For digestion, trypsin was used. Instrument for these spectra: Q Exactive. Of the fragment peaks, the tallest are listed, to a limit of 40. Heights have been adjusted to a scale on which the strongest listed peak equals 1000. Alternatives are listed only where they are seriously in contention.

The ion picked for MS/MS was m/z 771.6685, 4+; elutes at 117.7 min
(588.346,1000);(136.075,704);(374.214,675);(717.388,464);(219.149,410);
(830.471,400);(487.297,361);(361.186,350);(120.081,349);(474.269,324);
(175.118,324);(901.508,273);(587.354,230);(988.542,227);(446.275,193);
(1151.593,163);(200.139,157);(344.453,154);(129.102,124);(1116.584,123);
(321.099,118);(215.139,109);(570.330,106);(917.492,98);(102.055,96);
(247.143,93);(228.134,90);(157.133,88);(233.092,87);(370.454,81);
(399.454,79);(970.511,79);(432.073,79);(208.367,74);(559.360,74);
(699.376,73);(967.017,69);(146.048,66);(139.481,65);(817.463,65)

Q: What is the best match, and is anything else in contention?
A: FVNILMVDGKKSTAESIVYSALETLAQR, near certain

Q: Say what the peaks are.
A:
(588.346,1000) y5;(136.075,704) imm(Y);(374.214,675) y3;(717.388,464) y6;(219.149,410) a2;
(830.471,400) y7;(487.297,361) y4;(361.186,350) b3;(120.081,349) imm(F);(474.269,324) b4;
(175.118,324) y1;(901.508,273) y8;(587.354,230) b5;(988.542,227) y9;(446.275,193) a4;
(1151.593,163) y10;(200.139,157) internal NI-CO;(344.453,154) unknown;(129.102,124) unknown;(1116.584,123) unknown;
(321.099,118) unknown;(215.139,109) internal TL;(570.330,106) b5-NH3;(917.492,98) b17++;(102.055,96) imm(E);
(247.143,93) b2;(228.134,90) internal NI;(157.133,88) unknown;(233.092,87) unknown;(370.454,81) unknown;
(399.454,79) unknown;(970.511,79) b27+++;(432.073,79) unknown;(208.367,74) unknown;(559.360,74) a5;
(699.376,73) b19+++;(967.017,69) b18++;(146.048,66) unknown;(139.481,65) unknown;(817.463,65) b7